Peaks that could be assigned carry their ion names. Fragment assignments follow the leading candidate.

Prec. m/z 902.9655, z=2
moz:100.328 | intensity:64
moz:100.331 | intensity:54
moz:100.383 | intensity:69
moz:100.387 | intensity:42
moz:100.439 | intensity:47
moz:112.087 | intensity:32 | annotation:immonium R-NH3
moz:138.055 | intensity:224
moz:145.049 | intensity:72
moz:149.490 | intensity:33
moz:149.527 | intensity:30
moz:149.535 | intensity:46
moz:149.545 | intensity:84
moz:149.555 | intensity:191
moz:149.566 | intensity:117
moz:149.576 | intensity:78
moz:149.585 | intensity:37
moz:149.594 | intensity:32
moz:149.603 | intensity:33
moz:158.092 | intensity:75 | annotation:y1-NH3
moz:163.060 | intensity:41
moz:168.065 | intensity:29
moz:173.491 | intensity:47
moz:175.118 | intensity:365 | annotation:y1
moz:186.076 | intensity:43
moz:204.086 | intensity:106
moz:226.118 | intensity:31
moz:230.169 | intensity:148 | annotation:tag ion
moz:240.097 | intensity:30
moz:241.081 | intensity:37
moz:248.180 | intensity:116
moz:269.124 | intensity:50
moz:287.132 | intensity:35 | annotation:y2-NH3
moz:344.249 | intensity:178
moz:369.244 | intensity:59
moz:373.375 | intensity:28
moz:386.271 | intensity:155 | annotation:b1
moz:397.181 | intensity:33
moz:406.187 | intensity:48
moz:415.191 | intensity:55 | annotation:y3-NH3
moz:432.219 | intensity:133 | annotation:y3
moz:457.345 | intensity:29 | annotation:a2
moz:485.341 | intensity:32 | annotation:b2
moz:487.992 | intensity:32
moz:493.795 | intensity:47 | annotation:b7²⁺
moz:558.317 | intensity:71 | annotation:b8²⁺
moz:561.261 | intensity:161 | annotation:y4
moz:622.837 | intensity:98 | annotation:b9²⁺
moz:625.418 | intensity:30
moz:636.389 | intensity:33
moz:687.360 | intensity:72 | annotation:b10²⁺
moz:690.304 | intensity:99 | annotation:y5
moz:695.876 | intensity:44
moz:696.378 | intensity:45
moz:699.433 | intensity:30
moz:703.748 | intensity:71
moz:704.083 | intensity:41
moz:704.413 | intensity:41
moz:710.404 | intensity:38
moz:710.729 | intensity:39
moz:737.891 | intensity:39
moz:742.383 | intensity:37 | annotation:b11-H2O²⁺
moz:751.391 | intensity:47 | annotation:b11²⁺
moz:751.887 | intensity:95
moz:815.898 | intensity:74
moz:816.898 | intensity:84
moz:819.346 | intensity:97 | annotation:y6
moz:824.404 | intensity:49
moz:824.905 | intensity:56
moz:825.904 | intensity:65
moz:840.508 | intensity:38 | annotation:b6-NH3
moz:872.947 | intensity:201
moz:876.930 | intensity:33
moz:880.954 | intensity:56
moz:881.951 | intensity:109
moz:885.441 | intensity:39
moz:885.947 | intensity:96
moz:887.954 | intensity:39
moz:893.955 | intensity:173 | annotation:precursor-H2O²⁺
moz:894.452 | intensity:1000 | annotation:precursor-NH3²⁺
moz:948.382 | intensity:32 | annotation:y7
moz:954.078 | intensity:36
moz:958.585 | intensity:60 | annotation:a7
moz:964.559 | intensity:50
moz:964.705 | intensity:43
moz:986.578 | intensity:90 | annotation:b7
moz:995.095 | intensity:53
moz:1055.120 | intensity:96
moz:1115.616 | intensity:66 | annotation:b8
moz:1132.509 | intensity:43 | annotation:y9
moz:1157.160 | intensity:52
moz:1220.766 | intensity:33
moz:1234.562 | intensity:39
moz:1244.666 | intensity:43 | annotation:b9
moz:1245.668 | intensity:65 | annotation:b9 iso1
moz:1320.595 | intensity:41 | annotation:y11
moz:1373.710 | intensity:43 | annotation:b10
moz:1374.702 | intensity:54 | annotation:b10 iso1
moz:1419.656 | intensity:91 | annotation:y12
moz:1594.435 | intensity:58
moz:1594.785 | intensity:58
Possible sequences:
1. (tmt)-RVSTALEEEEQER (0.99)
Explained intensity: 47%
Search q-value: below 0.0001

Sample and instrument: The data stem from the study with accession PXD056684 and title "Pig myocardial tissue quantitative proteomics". This sample is of Sus scrofa domesticus origin. Enzymatic digestion was performed using trypsin. The fragmentation method was HCD, and the measurements were made on Orbitrap Fusion.